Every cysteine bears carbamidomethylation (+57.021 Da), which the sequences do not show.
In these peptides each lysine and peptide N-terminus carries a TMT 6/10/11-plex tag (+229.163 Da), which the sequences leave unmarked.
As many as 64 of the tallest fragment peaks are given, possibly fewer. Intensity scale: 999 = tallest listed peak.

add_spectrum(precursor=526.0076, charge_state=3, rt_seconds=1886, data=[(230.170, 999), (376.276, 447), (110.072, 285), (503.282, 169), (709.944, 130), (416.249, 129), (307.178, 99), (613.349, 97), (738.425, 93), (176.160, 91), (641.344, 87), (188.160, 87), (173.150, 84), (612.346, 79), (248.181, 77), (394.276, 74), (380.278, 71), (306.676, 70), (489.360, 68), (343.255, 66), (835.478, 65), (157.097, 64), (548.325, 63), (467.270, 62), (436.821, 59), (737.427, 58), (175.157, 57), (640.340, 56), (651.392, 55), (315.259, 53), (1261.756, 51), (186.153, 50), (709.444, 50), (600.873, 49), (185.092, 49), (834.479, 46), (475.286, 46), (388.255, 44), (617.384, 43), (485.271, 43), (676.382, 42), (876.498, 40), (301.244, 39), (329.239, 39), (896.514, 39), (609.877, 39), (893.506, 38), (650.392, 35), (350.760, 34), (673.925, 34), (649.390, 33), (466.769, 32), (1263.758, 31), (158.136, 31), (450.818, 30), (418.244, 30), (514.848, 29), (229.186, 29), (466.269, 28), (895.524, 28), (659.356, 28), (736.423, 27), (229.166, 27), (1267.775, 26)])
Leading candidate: LKSLQGDK
Chance of being right: 0.99
Not ruled out: none
Explained intensity: 39%
Backbone bonds with an ion: 6 of 7
Organism: Homo sapiens
Order not shown by the fragments: G6-D7
What each peak is:
| m/z | ion |
|---|---|
| 230.170 | whole tag |
| 315.259 | a1 |
| 343.255 | b1 |
| 350.760 | b2^2 |
| 376.276 | y1 |
| 394.276 | b3^2 |
| 450.818 | b4^2 |
| 514.848 | b5^2 |
| 548.325 | y3 |
| 600.873 | b7^2 |
| 617.384 | y7^2 |
| 659.356 | y4-NH3 |
| 676.382 | y4 |
| 876.498 | y6 |

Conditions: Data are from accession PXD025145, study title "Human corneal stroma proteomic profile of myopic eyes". This sample is of Homo sapiens origin. Experimental condition: run type: fraction series; material: corneal stroma tissue (surgical lenticule); clinical group: myopia; tmt channels: low myopia (3 pools) and high myopia (3 pools); fraction: fraction 14. Proteolysis: trypsin. The mass spectrometer used was Q Exactive, with HCD as the fragmentation method.